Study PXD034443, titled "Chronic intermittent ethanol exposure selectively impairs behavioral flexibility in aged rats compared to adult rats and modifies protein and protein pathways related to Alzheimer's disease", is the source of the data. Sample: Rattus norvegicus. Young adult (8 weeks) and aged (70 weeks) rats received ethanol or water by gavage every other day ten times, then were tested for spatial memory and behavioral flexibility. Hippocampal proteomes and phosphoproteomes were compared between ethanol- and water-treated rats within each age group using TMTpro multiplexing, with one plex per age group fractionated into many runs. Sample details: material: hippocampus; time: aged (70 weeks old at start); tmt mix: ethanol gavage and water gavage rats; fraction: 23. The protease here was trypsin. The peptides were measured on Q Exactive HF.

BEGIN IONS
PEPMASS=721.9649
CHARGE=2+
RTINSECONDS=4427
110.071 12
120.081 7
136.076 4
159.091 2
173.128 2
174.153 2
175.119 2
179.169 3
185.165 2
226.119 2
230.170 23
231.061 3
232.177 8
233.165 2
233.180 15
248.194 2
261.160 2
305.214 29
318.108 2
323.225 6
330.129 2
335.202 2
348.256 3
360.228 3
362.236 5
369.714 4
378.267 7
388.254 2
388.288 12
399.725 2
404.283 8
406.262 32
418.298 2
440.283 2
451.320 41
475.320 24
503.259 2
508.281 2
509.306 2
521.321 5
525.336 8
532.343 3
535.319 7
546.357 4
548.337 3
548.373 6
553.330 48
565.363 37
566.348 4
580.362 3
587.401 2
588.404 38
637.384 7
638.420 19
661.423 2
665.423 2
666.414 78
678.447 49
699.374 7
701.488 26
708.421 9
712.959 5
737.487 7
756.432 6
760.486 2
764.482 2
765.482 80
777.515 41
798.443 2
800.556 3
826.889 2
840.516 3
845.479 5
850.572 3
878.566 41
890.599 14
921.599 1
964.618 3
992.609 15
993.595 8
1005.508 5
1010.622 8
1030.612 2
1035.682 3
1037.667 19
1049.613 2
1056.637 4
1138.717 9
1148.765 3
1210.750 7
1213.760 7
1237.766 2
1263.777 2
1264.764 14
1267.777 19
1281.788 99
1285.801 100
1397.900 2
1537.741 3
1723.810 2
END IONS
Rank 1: [+304.2071]-TFIVLNK[+304.2071] 0.99
Backbone bonds with an ion: 6 of 6
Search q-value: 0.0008
Observed mass: 1441.915 Da
Fragment assignments: 120.081: immonium F; 233.165: int FI-CO; 261.160: int FI; 305.214: tag ion; 360.228: int FIV; 378.267: a1; 406.262: b1; 440.283: int IVLN; 451.320: y1; 525.336: a2; 535.319: b2-H2O; 548.337: y2-NH3; 553.330: b2; 565.363: y2; 638.420: a3; 661.423: y3-NH3; 666.414: b3; 678.447: y3; 712.959: precursor-H2O 2+; 737.487: a4; 760.486: y4-NH3; 765.482: b4; 777.515: y4; 850.572: a5; 878.566: b5; 890.599: y5; 964.618: a6; 992.609: b6; 1037.667: y6